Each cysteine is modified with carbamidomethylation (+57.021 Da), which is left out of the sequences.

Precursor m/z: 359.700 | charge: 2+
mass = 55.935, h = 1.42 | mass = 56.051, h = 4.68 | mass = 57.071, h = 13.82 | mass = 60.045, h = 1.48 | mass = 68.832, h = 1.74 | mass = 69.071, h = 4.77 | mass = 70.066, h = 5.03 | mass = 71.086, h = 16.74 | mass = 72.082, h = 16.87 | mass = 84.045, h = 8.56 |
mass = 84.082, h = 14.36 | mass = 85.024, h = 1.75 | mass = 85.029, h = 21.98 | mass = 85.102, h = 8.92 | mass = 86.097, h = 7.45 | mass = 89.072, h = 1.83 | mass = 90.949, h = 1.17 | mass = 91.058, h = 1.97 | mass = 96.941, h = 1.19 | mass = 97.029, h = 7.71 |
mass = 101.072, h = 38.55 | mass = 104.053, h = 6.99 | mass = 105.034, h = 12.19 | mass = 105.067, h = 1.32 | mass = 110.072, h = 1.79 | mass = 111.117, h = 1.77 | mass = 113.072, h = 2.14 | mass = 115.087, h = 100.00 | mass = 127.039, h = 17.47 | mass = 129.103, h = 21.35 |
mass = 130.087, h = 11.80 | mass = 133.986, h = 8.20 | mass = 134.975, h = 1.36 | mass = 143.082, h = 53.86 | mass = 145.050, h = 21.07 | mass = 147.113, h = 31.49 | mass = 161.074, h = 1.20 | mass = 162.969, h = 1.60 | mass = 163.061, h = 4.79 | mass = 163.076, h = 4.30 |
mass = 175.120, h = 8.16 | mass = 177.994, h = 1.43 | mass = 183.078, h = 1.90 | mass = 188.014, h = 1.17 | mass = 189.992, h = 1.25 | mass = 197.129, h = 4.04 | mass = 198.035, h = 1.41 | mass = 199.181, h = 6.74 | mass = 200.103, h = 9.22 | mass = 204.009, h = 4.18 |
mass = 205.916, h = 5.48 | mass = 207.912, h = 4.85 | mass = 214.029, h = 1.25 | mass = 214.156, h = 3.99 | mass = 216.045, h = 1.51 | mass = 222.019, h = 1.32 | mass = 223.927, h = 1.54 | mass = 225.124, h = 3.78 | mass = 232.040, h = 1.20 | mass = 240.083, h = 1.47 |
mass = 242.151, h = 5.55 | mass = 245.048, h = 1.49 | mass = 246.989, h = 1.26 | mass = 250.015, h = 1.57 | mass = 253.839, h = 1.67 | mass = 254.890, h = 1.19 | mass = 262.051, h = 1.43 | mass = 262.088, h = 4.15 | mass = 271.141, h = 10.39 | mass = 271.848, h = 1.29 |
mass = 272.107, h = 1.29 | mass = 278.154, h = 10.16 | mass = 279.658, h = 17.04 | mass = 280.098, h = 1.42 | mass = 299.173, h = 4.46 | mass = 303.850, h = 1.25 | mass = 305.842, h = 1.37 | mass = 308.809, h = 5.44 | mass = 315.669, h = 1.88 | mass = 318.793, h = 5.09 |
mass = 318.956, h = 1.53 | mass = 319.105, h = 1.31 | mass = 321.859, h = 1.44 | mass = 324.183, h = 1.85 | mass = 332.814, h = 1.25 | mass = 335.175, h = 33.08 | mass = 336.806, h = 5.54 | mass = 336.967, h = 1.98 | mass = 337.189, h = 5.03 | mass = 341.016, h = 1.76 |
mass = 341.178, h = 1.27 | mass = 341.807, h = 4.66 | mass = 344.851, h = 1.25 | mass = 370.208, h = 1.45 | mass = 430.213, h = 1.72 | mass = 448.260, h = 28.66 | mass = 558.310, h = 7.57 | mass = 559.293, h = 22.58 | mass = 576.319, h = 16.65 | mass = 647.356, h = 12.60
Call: AAQLGMK
Estimated probability: 99%
PTMs: none
Calculated monoisotopic mass: 717.3843 Da
Share of listed intensity explained: 58%
Bonds covered: 6 of 6
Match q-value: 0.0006
Stretches of unproven order: none
Fragment assignments: 115.087 a2 | 143.082 b2 | 101.072 immonium Q | 335.175 y3 | 147.113 y1 | 448.260 y4 | 559.293 y5-NH3 | 129.103 y1-H2O | 576.319 y5 | 84.082 immonium K-NH3 | 647.356 y6 | 130.087 y1-NH3 | 271.141 b3 | 278.154 y2 | 200.103 internal AQ | 84.045 immonium Q-NH3 | 86.097 immonium L/I | 104.053 immonium M | 242.151 internal QL | 299.173 internal QLG | 214.156 internal QL-CO | 315.669 y6-NH3++ | 324.183 y6++ | 430.213 internal QLGM | 370.208 internal AQLG

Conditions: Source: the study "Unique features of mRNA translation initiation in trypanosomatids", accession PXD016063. The study's record names Leishmania tarentolae and Trypanosoma cruzi strain CL Brener. The study determines the cryo-EM structure of the 43S pre-initiation complex from Trypanosoma cruzi and compares features with mammals. Mass spectrometry identified the protein composition of purified initiation complexes, including a kinetoplastid-specific DDX60-like helicase. Enzyme used for proteolysis: trypsin. These spectra were measured on Q Exactive.